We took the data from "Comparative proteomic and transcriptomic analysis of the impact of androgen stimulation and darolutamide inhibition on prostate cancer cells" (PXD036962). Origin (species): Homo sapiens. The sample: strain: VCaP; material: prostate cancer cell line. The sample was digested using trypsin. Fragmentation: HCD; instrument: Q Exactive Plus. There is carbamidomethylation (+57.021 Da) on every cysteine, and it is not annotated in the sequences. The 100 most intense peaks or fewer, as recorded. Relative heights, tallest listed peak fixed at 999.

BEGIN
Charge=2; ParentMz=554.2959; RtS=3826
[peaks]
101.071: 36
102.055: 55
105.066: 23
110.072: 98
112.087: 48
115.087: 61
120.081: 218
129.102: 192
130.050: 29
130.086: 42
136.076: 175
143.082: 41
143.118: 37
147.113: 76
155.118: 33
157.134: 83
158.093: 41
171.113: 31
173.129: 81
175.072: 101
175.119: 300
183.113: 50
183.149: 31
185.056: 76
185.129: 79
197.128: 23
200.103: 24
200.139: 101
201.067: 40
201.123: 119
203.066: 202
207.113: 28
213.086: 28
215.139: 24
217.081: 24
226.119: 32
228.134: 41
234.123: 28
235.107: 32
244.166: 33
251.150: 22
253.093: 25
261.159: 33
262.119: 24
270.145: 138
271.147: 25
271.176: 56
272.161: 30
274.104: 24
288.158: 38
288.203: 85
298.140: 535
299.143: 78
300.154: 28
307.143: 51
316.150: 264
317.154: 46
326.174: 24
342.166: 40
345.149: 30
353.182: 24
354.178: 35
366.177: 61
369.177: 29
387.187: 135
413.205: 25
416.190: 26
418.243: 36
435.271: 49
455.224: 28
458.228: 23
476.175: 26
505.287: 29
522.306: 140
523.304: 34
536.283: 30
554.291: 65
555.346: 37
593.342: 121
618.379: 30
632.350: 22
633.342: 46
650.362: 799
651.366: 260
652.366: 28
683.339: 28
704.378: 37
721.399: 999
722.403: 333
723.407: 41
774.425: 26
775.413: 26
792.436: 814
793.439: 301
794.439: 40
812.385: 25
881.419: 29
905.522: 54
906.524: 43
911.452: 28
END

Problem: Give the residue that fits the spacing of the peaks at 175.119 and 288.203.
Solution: Observed difference: 113.084. Matching residue: leucine or isoleucine (L/I). Residue mass: 113.084.

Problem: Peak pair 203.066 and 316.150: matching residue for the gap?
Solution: Here the gap is 113.084, a match for leucine or isoleucine (L/I) with its residue mass of 113.084.

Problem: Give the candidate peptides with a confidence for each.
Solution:
1) DSLAAGASFLR (prob. 0.99)

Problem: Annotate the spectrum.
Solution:
| m/z | ion |
|---|---|
| 175.12 | y(1) |
| 288.20 | y(2) |
| 435.27 | y(3) |
| 522.31 | y(4) |
| 593.34 | y(5) |
| 650.36 | y(6) |
| 721.40 | y(7) |
| 792.44 | y(8) |
| 905.52 | y(9) |
| 203.07 | b(2) |
| 316.15 | b(3) |
| 387.19 | b(4) |
| 458.23 | b(5) |
| 158.09 | y(1)-NH3 |
| 271.18 | y(2)-NH3 |
| 418.24 | y(3)-NH3 |
| 632.35 | y(6)-H2O |
| 633.34 | y(6)-NH3 |
| 704.38 | y(7)-NH3 |
| 774.43 | y(8)-H2O |
| 775.41 | y(8)-NH3 |
| 185.06 | b(2)-H2O |
| 298.14 | b(3)-H2O |
| 369.18 | b(4)-H2O |
| 175.07 | a(2) |
| 288.16 | a(3) |
| 554.29 | p 2+ |
| 115.09 | AA-CO internal |
| 143.08 | AA internal |
| 157.13 | LA-CO internal |
| 173.13 | SL-CO internal |
| 183.11 | SL-H2O internal |
| 185.13 | LA internal |
| 200.10 | AAG internal |
| 201.12 | SL internal |
| 207.11 | SF-CO internal |
| 235.11 | SF internal |
| 261.16 | FL internal |
| 272.16 | SLA internal |
| 112.09 | imm(R-NH3) |
| 120.08 | imm(F) |
| 299.14 | b(3)-H2O isotope |
| 317.15 | b(3) isotope |
| 651.37 | y(6) isotope |
| 652.37 | y(6) 2nd isotope |
| 722.40 | y(7) isotope |
| 723.41 | y(7) 2nd isotope |
| 793.44 | y(8) isotope |
| 794.44 | y(8) 2nd isotope |
| 906.52 | y(9) isotope |